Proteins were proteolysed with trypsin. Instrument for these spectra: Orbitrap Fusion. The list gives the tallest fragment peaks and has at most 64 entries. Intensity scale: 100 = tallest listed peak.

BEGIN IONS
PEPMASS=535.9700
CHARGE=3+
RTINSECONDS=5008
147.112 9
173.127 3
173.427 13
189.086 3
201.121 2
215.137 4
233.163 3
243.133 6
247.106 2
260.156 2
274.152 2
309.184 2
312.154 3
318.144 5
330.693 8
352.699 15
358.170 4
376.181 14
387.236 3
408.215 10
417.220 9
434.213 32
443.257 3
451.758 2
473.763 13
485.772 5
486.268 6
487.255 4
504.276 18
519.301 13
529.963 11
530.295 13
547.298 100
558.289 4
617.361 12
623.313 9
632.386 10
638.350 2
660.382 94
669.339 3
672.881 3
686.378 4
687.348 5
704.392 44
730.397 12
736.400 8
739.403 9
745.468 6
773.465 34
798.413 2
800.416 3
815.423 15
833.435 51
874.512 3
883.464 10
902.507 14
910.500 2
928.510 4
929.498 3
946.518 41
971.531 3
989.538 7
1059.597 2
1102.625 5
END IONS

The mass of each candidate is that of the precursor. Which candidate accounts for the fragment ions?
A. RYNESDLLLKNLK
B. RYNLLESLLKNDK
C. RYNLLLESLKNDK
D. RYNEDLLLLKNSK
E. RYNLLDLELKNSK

Option C, RYNLLLESLKNDK.

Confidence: 0.99
What each peak is: y1 at 147.112 | y3 at 376.181 | y4 at 504.276 | y5 at 617.361 | y5++ at 309.184 | y6 at 704.392 | y6++ at 352.699 | y7 at 833.435 | y7++ at 417.220 | y8 at 946.518 | y8++ at 473.763 | y9 at 1059.597 | b3 at 434.213 | b4 at 547.298 | b4++ at 274.152 | b5 at 660.382 | b5++ at 330.693 | b6 at 773.465 | b6++ at 387.236 | b7 at 902.507 | b7++ at 451.758 | b8 at 989.538 | b9 at 1102.625 | b11++ at 672.881 | b12++ at 730.397 | y3-H2O at 358.170 | y4-H2O at 486.268 | y4-NH3 at 487.255 | y6-H2O at 686.378 | y7-H2O at 815.423 | y7-H2O++ at 408.215 | y8-H2O at 928.510 | y8-NH3 at 929.498 | b8-H2O at 971.531 | a4 at 519.301 | a5 at 632.386 | a6 at 745.468 | a7 at 874.512 | p-H2O+++ at 529.963 | internal SL-CO at 173.127 | internal SL at 201.121 | internal LE-CO at 215.137 | internal LE at 243.133 | internal SLKN at 443.257 | p-H2O+++ isotope at 530.295